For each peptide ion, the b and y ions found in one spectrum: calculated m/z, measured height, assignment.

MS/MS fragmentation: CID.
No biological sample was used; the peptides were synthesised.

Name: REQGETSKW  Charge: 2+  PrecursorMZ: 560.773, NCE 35
205.10; 12 [y1],
286.15; 4 [b2],
333.19; 10 [y2],
414.21; 7 [b3],
420.22; 5 [y3],
458.73; 6 [b8 2+],
471.23; 3 [b4],
521.27; 13 [y4],
600.27; 41 [b5],
701.32; 43 [b6],
707.34; 2 [y6],
788.35; 100 [b7],
835.39; 1 [y7],
916.45; 63 [b8]

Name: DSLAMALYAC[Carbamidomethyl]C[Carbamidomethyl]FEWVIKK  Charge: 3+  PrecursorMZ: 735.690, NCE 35
316.15; 6 [b3],
387.19; 9 [b4],
388.29; 2 [y3],
518.23; 6 [b5],
555.29; 1 [y8 2+],
589.27; 5 [b6],
635.31; 7 [y9 2+],
670.83; 14 [y10 2+],
702.35; 7 [b7],
752.36; 32 [y11 2+],
808.90; 37 [y12 2+],
844.42; 67 [y13 2+],
865.41; 3 [b8],
909.94; 93 [y14 2+],
936.45; 1 [b9],
945.46; 100 [y15 2+],
1002.00; 29 [y16 2+]

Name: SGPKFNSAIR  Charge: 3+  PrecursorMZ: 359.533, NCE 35
145.06; 6 [b2],
175.12; 2 [y1],
185.61; 1 [b4 2+],
242.11; 1 [b3],
259.14; 4 [b5 2+],
288.20; 9 [y2],
316.16; 2 [b6 2+],
354.20; 100 [y6 2+],
395.20; 4 [b8 2+],
446.27; 3 [y4],
466.77; 14 [y8 2+],
495.28; 2 [y9 2+],
631.32; 1 [b6]

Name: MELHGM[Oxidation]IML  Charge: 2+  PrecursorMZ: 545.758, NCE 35
261.09; 9 [b2],
263.14; 4 [y2],
358.15; 1 [b6 2+],
359.17; 1 [y6 2+],
374.17; 2 [b3],
376.23; 3 [y3],
414.69; 13 [b7 2+],
415.72; 6 [y7 2+],
480.24; 100 [y8 2+],
511.23; 5 [b4],
523.26; 14 [y4],
580.28; 3 [y5],
715.29; 2 [b6],
717.34; 3 [y6],
828.37; 17 [b7],
830.43; 9 [y7],
959.41; 19 [b8]

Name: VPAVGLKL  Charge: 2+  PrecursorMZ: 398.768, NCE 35
132.10; 2 [y1],
197.13; 6 [b2],
260.20; 2 [y2],
268.17; 5 [b3],
333.22; 2 [b7 2+],
349.23; 100 [y7 2+],
367.23; 5 [b4],
430.30; 10 [y4],
529.37; 6 [y5],
537.34; 5 [b6],
600.41; 21 [y6],
665.43; 6 [b7],
697.46; 13 [y7]

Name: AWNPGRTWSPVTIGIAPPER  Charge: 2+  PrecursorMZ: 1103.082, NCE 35
401.21; 5 [y3],
469.22; 2 [b4],
498.27; 38 [y4],
526.24; 2 [b5],
526.81; 3 [y10 2+],
569.30; 15 [y5],
575.33; 2 [y11 2+],
577.28; 3 [b10 2+],
618.85; 5 [y12 2+],
626.81; 3 [b11 2+],
677.34; 3 [b12 2+],
682.39; 16 [y6],
711.89; 3 [y13 2+],
739.41; 26 [y7],
762.41; 3 [y14 2+],
783.39; 5 [b7],
818.93; 3 [b15 2+],
840.47; 11 [y15 2+],
852.49; 11 [y8],
854.45; 2 [b16 2+],
868.98; 3 [y16 2+],
902.98; 7 [b17 2+],
917.50; 64 [y17 2+],
951.50; 2 [b18 2+],
953.54; 21 [y9],
969.47; 10 [b8],
974.52; 18 [y18 2+],
1016.03; 10 [b19 2+],
1052.61; 16 [y10],
1056.50; 20 [b9],
1067.56; 23 [y19 2+],
1149.66; 69 [y11],
1153.55; 5 [b10],
1236.69; 44 [y12],
1252.62; 13 [b11],
1353.67; 5 [b12],
1422.77; 43 [y13],
1466.75; 11 [b13],
1523.82; 56 [y14],
1636.86; 30 [b15],
1679.92; 34 [y15],
1707.90; 100 [b16],
1736.94; 2 [y16],
1804.95; 5 [b17]

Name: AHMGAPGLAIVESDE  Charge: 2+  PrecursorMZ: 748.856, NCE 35
263.09; 8 [y2],
340.14; 1 [b3],
350.12; 17 [y3],
397.17; 3 [b4],
403.70; 2 [b9 2+],
460.24; 8 [b10 2+],
468.20; 38 [b5],
479.16; 23 [y4],
509.78; 7 [b11 2+],
565.26; 3 [b6],
574.30; 17 [b12 2+],
578.23; 52 [y5],
617.82; 13 [b13 2+],
622.28; 4 [b7],
675.33; 89 [b14 2+],
691.31; 25 [y6],
713.34; 5 [y14 2+],
735.36; 20 [b8],
762.35; 13 [y7],
806.40; 35 [b9],
875.44; 3 [y8],
919.48; 100 [b10],
932.46; 3 [y9],
1018.55; 81 [b11],
1029.51; 56 [y10],
1100.55; 2 [y11],
1147.59; 40 [b12],
1157.57; 2 [y12],
1234.62; 7 [b13],
1288.61; 2 [y13],
1349.65; 2 [b14]

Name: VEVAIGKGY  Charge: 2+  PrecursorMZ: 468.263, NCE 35
182.08; 8 [y1],
229.12; 75 [b2],
239.10; 9 [y2],
328.19; 32 [b3],
354.21; 10 [y7 2+],
367.20; 5 [y3],
377.73; 3 [b8 2+],
399.22; 23 [b4],
424.22; 70 [y4],
512.31; 38 [b5],
537.30; 33 [y5],
569.33; 4 [b6],
608.34; 59 [y6],
697.42; 10 [b7],
707.41; 100 [y7],
754.45; 12 [b8],
836.45; 3 [y8]

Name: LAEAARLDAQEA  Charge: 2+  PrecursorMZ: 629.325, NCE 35
219.10; 5 [y2],
314.17; 2 [b3],
347.16; 6 [y3],
385.21; 4 [b4],
418.19; 7 [y4],
456.25; 4 [b5],
520.28; 21 [b10 2+],
533.22; 6 [y5],
537.26; 8 [y10 2+],
572.78; 2 [y11 2+],
584.80; 100 [b11 2+],
612.35; 27 [b6],
646.30; 4 [y6],
725.43; 12 [b7],
802.41; 4 [y7],
840.46; 21 [b8],
873.44; 5 [y8],
911.49; 20 [b9],
944.48; 4 [y9],
1039.55; 33 [b10],
1073.52; 4 [y10]

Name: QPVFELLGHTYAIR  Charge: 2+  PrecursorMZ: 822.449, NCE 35
522.30; 50 [y4],
623.35; 50 [y5],
660.36; 25 [y11 2+],
709.89; 50 [y12 2+],
758.42; 25 [y13 2+],
760.41; 75 [y6],
817.43; 75 [y7],
930.52; 100 [y8],
1043.60; 50 [y9],
1172.64; 25 [y10]

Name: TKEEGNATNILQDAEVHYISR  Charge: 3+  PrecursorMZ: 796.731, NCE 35
230.15; 2 [b2],
262.15; 4 [y2],
338.18; 8 [y5 2+],
359.19; 6 [b3],
375.24; 8 [y3],
387.72; 5 [y6 2+],
416.20; 1 [b8 2+],
452.24; 2 [y7 2+],
473.22; 3 [b9 2+],
487.76; 8 [y8 2+],
488.24; 13 [b4],
529.76; 5 [b10 2+],
538.30; 30 [y4],
545.26; 7 [b5],
586.30; 2 [b11 2+],
609.30; 9 [y10 2+],
650.33; 4 [b12 2+],
659.30; 4 [b6],
665.84; 18 [y11 2+],
675.36; 42 [y5],
707.84; 4 [b13 2+],
722.38; 9 [y12 2+],
730.34; 7 [b7],
743.36; 7 [b14 2+],
774.43; 26 [y6],
779.40; 23 [y13 2+],
829.93; 11 [y14 2+],
831.38; 5 [b8],
857.42; 4 [b16 2+],
865.45; 14 [y15 2+],
903.47; 20 [y7],
922.47; 9 [y16 2+],
925.95; 10 [b17 2+],
945.43; 9 [b9],
950.98; 40 [y17 2+],
974.51; 16 [y8],
1007.48; 16 [b18 2+],
1015.50; 35 [y18 2+],
1058.51; 13 [b10],
1064.02; 8 [b19 2+],
1080.02; 100 [y19 2+],
1089.53; 26 [y9],
1107.54; 4 [b20 2+],
1171.60; 10 [b11],
1217.59; 20 [y10],
1299.65; 2 [b12],
1330.68; 10 [y11],
1414.68; 6 [b13],
1485.72; 1 [b14],
1614.76; 2 [b15],
1713.83; 3 [b16]

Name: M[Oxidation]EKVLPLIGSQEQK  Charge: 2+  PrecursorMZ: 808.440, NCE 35
275.17; 1 [y2],
277.09; 2 [b2],
404.21; 1 [y3],
405.18; 5 [b3],
500.28; 2 [y9 2+],
504.25; 13 [b4],
532.27; 3 [y4],
617.33; 36 [b5],
619.30; 4 [y5],
670.40; 10 [y12 2+],
671.36; 5 [b12 2+],
676.33; 26 [y6],
714.39; 2 [b6],
734.92; 1 [y13 2+],
735.39; 2 [b13 2+],
789.41; 10 [y7],
827.47; 5 [b7],
902.49; 3 [y8],
940.55; 15 [b8],
997.58; 2 [b9],
999.55; 100 [y9],
1084.61; 3 [b10],
1112.63; 45 [y10],
1211.70; 18 [y11],
1212.67; 10 [b11],
1339.79; 2 [y12],
1341.71; 6 [b12],
1468.84; 2 [y13],
1469.77; 3 [b13]